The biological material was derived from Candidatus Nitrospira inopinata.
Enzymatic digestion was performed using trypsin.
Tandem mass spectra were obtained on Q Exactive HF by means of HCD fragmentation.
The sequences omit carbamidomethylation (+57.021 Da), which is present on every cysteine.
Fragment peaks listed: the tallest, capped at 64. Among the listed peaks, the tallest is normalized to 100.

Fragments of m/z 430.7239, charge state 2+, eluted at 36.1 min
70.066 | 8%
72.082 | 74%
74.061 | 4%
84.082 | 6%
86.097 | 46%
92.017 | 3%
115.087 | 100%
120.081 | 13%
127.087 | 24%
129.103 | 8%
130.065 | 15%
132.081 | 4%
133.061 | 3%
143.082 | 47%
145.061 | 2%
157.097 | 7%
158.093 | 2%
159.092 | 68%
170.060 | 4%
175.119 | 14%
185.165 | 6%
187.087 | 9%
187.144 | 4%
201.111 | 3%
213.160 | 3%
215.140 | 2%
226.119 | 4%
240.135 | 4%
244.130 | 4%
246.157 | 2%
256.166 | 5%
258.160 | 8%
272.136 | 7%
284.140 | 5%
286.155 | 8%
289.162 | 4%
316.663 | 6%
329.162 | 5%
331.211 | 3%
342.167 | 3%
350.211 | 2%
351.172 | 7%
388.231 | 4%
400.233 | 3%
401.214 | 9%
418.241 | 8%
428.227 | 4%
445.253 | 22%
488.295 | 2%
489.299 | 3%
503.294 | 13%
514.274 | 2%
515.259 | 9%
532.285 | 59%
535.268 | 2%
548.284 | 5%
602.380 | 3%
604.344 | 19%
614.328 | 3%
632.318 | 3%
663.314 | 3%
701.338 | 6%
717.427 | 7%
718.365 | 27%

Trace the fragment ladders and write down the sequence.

Taking the precursor at m/z 430.7239 with its charge of 2+, we get a neutral mass of 859.433 Da.

Series: y; read from: C-terminus; start: water plus a proton (19.018):
y1 133.061: +114.043 = N
y2 289.162: +156.101 = R
y3 388.231: +99.069 = V
y4 445.253: +57.022 = G
y5 532.285: +87.032 = S
y6 718.365: +186.080 = W
Intact peptide (MH+) less the final y ion: 142.08 = perhaps A + A

Take a proton (1.007) as the start and read the b series from the N-terminus:
b(n) 143.082: +142.075 = perhaps A + A
b(n) 329.162: +186.080 = W

Partial sequence: [gap 142.075]WSGVRN.

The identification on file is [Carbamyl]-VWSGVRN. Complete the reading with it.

142.075: [Carbamyl]-V, 142.074 by calculation
The peptide's calculated mass is 859.430 Da.

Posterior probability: 0.90
Fragment assignments: a1 = 115.087; imm(V) = 72.082; imm(W) = 159.092; y5 = 532.285; b1 = 143.082; y6 = 718.365; y4 = 445.253; y5-NH3 = 515.259; GV-CO internal = 129.103; GV internal = 157.097; y6-NH3²⁺ = 351.172; y2-NH3 = 272.136; y6-NH3 = 701.338; b2 = 329.162; y4-NH3 = 428.227; SGV-H2O internal = 226.119; y2 = 289.162; y3 = 388.231; SGV internal = 244.130; y1 = 133.061; SGVR internal = 400.233; SG internal = 145.061; y5-H2O = 514.274